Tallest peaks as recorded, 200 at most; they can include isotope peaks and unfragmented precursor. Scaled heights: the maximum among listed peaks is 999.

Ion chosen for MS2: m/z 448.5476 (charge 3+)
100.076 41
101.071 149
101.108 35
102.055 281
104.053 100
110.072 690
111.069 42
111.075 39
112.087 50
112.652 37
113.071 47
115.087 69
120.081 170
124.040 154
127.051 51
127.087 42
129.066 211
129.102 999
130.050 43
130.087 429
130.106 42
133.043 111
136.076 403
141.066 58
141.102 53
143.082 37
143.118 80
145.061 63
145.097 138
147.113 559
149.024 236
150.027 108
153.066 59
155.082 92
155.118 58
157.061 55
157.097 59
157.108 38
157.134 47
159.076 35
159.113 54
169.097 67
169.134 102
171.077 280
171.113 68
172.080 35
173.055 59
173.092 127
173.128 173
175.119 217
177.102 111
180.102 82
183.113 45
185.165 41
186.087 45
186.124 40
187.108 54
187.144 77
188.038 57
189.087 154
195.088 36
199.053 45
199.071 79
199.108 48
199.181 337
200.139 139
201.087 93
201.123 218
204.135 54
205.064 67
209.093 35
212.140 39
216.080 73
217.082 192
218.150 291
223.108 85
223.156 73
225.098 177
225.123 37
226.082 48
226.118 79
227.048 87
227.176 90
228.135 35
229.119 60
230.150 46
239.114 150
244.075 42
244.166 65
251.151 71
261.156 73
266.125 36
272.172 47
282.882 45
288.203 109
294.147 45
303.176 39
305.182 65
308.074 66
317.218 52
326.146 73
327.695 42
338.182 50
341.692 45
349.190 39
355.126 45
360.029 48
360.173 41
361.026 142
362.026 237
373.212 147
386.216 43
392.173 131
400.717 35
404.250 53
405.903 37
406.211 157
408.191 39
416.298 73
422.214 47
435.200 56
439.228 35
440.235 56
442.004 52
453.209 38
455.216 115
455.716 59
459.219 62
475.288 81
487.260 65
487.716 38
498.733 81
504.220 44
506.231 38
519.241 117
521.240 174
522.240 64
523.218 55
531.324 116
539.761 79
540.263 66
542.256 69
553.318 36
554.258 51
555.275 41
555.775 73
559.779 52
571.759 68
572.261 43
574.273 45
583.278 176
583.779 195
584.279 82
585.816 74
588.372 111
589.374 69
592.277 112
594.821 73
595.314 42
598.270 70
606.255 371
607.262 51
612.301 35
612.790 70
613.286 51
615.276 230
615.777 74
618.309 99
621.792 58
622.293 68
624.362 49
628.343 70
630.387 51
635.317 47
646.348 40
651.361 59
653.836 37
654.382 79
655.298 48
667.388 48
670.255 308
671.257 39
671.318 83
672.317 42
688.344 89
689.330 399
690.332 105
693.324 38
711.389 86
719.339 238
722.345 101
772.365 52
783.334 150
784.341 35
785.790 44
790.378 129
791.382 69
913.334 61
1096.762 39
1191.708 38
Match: TDLSHTPAN(+0.98)GMAK, 99%
Modifications: deamidation on N9
Formula: C55H90N16O21S
Monoisotopic mass: 1342.6187 Da
Bonds covered: 10 of 12
Source protein: E1 ubiquitin-activating enzyme (uba1, A0A671UQN0)
Location: 64-76
Observed mass: 1342.621 Da
Order not fixed by the main ion series: L3-H5
Labelled peaks: Imm-K = 101.108, Imm-M = 104.053, Imm-H = 110.072, Imm-H M+1 = 111.075, y1-H2O = 129.102, y1-NH3 = 130.087, y1-H2O M+1 = 130.106, y1 = 147.113, a2 = 189.087, b2-H2O = 199.071, y2-H2O = 200.139, y2-NH3 = 201.123, b2 = 217.082, y2 = 218.150, internal SHT = 326.146, internal LSH = 338.182, y3 = 349.190, y4 = 406.211, internal LSHT = 439.228, internal DLSH = 453.209, y9-H2O^2 = 455.216, y9-H2O^2 M+1 = 455.716, y10-H2O^2 = 498.733, y5 = 521.240, y5 M+1 = 522.240, b5 = 554.258, y11-H2O^2 = 555.275, y6 = 592.277, y12-H2O^2 = 612.790, y12-H2O^2 M+1 = 613.286, y12^2 = 621.792, y12^2 M+1 = 622.293, parent^2 = 672.317, y7 = 689.330, y7 M+1 = 690.332, y8-H2O = 772.365, y8 = 790.378, y8 M+1 = 791.382

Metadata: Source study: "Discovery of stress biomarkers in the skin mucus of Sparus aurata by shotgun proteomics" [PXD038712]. The biological material was derived from Sparus aurata. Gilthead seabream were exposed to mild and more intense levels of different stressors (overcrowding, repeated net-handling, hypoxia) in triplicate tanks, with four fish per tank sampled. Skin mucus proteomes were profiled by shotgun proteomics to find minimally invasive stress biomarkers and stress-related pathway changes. Recorded for this sample: material: skin mucus; treatment: hypoxia. Peptides were produced with trypsin as the protease. Tandem mass spectra were obtained on Q Exactive.